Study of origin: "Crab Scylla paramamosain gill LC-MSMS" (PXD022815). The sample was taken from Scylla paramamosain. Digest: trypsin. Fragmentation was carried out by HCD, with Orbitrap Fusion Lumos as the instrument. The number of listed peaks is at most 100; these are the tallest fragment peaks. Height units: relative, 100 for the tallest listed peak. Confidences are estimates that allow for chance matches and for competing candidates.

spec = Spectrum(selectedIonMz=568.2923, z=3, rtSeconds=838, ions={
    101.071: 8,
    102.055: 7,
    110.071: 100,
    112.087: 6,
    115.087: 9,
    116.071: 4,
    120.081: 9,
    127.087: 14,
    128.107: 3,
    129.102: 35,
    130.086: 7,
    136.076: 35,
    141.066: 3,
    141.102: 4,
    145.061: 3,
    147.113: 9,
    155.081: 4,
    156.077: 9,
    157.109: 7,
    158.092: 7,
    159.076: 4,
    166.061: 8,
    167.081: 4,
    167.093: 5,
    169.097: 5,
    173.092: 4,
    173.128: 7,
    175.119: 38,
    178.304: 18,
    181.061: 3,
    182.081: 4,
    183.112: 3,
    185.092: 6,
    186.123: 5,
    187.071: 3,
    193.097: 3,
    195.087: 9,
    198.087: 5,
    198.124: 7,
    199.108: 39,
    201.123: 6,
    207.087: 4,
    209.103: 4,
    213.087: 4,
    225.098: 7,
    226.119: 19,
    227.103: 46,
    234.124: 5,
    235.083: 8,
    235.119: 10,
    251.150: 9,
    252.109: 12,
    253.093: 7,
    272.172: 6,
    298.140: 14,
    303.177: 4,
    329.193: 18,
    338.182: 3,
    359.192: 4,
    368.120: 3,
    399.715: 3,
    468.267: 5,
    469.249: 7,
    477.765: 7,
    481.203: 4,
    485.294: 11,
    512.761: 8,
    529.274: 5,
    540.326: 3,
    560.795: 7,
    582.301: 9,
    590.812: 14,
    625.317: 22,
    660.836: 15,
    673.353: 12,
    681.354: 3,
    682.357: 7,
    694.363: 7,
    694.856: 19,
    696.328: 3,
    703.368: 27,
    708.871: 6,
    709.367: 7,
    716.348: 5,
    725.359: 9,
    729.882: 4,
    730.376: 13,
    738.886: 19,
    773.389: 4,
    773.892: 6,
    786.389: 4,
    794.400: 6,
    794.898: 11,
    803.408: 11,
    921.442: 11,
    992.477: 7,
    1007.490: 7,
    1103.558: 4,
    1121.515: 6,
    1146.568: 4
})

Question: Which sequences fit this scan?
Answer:
#1 PEAPQPETRPDRPGR | 98%

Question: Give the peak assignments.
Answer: b2 227.103; a2 199.108; y1 175.119; y12 2+ 703.368; y12-NH3 2+ 694.856; y13 2+ 738.886; y3 329.193; y10 2+ 590.812; b3 298.140; y13-NH3 2+ 730.376; y4 485.294; y14-NH3 2+ 794.898; y14 2+ 803.408; imm(Q) 101.071; y1-NH3 158.092; y1-H2O 157.109; y8-NH3 2+ 469.249; y8 2+ 477.765; int PQPETR 709.367; imm(E) 102.055; y12-H2O 2+ 694.363; imm(R-NH3) 112.087; y14-H2O 2+ 794.400; y4-NH3 468.267; y13-H2O 2+ 729.882; b10 1103.558; int PETRPD 696.328